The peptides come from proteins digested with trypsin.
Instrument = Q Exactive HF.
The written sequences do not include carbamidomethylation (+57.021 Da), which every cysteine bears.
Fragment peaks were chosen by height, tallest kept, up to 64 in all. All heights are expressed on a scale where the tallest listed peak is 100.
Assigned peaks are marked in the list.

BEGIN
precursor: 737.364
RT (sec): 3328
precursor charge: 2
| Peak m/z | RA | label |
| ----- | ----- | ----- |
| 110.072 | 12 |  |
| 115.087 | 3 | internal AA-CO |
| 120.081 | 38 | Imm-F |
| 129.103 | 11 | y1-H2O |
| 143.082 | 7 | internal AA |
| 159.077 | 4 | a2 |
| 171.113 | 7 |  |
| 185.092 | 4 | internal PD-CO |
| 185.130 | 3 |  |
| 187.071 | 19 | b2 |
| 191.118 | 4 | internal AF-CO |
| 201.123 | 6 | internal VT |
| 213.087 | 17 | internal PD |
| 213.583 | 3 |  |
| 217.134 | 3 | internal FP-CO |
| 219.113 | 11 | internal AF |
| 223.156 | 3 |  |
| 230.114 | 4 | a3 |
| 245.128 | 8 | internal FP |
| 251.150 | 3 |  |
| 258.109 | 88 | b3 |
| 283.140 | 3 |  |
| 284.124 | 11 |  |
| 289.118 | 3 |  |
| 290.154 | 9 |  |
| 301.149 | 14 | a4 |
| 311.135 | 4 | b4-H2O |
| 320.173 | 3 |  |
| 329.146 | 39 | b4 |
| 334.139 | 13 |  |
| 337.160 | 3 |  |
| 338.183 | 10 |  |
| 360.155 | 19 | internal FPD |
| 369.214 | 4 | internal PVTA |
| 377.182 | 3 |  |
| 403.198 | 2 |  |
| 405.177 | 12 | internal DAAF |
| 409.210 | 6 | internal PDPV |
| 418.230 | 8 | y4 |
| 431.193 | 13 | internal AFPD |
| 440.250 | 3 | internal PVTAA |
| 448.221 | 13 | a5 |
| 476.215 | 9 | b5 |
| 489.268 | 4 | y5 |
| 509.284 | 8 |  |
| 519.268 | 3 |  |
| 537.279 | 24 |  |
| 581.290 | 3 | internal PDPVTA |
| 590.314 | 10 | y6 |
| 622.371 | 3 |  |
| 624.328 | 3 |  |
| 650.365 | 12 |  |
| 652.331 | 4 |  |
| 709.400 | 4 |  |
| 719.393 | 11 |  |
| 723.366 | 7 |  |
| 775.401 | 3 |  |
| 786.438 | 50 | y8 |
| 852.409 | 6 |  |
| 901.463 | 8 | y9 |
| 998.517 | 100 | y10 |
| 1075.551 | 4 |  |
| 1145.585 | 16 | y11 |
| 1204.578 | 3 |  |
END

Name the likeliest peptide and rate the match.
ADAAFPDPVTAAAEK
P(correct): 0.99

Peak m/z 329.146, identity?
Identity of m/z 329.146: b4 - the first 4 residues (ADAA), charge 1+.

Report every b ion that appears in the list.
b2, b3, b4 and b5.

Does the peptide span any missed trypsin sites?
Missed cleavages: none.

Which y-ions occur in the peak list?
y4, y5, y6, y8, y9, y10 and y11.